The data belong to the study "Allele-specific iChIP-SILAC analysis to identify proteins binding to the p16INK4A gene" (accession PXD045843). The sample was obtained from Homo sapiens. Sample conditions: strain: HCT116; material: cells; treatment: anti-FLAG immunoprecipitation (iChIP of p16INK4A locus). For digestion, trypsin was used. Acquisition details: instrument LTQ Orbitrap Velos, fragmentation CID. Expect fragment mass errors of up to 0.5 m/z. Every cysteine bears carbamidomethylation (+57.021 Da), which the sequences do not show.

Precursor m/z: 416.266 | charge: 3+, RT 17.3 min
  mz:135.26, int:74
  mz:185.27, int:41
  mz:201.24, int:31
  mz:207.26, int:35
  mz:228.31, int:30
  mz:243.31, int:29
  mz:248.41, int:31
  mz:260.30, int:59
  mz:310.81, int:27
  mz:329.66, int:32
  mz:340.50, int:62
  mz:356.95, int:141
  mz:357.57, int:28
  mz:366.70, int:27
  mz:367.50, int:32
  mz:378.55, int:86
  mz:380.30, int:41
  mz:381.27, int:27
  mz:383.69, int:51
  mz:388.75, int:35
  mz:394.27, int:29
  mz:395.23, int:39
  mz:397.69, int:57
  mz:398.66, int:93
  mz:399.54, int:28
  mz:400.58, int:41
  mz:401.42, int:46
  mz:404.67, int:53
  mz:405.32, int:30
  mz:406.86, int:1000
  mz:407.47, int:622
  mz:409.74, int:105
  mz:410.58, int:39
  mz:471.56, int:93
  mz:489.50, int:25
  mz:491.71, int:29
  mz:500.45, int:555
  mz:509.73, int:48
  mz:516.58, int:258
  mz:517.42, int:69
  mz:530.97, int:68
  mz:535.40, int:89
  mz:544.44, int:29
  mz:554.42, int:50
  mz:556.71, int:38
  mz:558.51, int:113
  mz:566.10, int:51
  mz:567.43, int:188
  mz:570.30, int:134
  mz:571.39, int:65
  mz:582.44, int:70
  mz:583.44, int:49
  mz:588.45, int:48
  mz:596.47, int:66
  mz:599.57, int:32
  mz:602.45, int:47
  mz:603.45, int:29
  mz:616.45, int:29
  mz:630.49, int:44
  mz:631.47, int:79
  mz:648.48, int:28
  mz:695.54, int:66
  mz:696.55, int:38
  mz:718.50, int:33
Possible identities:
  LK[Label:13C(6)]GDDLQAIK[Label:13C(6)]K[Label:13C(6)], probability 99%
Modified residues: a heavy SILAC label on K2, a heavy SILAC label on K10 and a heavy SILAC label on K11
Formula: C36[13C]18H97N15O17
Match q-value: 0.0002
Species: Homo sapiens
Residues the ladder does not order: G3-D5, Q7-K11
Annotation:
| m/z | ion |
|---|---|
| 500.45 | y9^2 |
| 567.43 | y10^2 |
| 356.95 | y6^2 |
| 558.51 | y10-H2O^2 |
| 471.56 | y4 or y8^2 |
| 535.40 | b5 |
| 378.55 | y10^3 |
| 599.57 | y5 |
| 648.48 | b6 |